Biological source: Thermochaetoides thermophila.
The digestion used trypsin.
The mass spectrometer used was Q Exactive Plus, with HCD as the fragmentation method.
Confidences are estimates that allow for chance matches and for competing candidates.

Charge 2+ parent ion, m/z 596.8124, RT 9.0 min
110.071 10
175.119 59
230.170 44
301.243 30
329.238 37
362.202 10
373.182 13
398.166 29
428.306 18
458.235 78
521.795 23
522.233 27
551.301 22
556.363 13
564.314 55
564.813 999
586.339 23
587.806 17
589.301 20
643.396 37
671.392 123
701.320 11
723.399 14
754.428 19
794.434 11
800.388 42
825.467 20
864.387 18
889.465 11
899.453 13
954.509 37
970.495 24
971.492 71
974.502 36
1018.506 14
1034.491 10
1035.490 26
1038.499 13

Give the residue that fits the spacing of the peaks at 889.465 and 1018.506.
The residue matching the gap of 129.041 is glutamate (E), residue mass 129.043.

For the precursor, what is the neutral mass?
1191.610 Da. Working: subtract the proton mass 1.00728 from the m/z, then multiply by 2.

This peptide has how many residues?
A total of 8 residues.

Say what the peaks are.
175.119 is y1; 522.233 is y4; 864.387 is y7; 329.238 is b1; 428.306 is b2; 556.363 is b3; 671.392 is b4; 889.465 is b6; 1018.506 is b7; 458.235 is y4-CH4SO; 701.320 is y6-CH4SO; 800.388 is y7-CH4SO; 754.428 is b5-CH4SO; 825.467 is b6-CH4SO; 954.509 is b7-CH4SO; 301.243 is a1; 643.396 is a4; 564.813 is prec-CH4SO(2+); 587.806 is prec-H2O(2+); 230.170 is cleaved tag

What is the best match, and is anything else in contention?
(+229.16)-VVQDM(+15.99)AER
Confidence: very high, 99%
Close rivals: none in contention

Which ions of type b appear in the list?
b1, b2, b3, b4, b6 and b7.

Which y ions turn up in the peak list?
y1, y4 and y7.